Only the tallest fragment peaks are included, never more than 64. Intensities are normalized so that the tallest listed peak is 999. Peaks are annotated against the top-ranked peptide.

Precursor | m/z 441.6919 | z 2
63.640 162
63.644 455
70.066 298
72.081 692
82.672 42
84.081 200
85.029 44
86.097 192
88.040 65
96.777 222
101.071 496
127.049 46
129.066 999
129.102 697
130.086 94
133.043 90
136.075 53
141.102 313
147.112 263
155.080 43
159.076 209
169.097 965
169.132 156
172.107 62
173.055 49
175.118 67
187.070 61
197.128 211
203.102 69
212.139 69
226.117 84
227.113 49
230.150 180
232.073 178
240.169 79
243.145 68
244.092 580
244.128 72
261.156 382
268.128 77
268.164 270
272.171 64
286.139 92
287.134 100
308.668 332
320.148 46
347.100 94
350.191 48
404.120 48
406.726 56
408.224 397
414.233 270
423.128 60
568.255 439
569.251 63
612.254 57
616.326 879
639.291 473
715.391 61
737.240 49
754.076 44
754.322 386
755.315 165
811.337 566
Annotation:
147.112  y1
261.156  y2
408.224  y3
568.255  y4
639.291  y5
320.148  y5++
754.322  y6
811.337  y7
129.066  b2
244.092  b3
129.102  y1-H2O
130.086  y1-NH3
243.145  y2-H2O
244.128  y2-NH3
101.071  a2
347.100  internal DAC[Carbamidomethyl]
404.120  internal GDAC[Carbamidomethyl]
84.081  imm(K-NH3)
88.040  imm(D)
133.043  imm(C(cam))
Sequences that fit: {"AGDAC[Carbamidomethyl]FNK": "99%"}
Chemical formula: C36H55N11O13S
Monoisotopic mass: 881.3702 Da
Precursor error: -1.0 ppm
Bond coverage: 7 of 7
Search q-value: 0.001
Termini: one end was not made by the enzyme

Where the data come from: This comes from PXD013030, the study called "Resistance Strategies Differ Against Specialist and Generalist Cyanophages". Recorded for this sample: organism: Synechococcus; treatment: cyanophage infection. Protease used: trypsin. Recorded with HCD fragmentation (instrument: Q Exactive).